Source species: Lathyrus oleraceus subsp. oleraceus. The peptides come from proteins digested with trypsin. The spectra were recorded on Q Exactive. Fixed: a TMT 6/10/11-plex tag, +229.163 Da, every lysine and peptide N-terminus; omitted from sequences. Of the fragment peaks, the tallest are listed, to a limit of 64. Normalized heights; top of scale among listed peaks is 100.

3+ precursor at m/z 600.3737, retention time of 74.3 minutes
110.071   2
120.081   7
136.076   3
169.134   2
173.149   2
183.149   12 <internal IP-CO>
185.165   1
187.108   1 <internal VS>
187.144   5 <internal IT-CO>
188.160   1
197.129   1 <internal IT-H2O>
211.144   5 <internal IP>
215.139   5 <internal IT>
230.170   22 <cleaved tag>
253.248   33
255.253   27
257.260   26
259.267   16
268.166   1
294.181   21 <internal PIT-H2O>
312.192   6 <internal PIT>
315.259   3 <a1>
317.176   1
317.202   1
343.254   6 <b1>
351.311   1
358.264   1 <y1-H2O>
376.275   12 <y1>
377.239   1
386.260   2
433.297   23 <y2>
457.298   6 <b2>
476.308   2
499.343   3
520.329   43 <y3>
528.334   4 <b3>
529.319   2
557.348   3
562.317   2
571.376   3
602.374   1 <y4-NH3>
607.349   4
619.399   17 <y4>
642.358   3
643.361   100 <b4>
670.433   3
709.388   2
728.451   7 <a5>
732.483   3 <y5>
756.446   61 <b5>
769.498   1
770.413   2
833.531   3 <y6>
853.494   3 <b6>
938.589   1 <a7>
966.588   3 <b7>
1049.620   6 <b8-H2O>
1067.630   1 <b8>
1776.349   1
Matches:
* LNADIPITLVSGK	99%
Formula: C76[13C]8H145N17[15N]2O23; Calculated mass: 1798.0970 Da; Explained intensity: 71%; Source protein: Beta-galactosidase (KIW84_057693, A0A9D5AMZ3); Observed mass: 1798.099 Da; Stretches of unproven order: none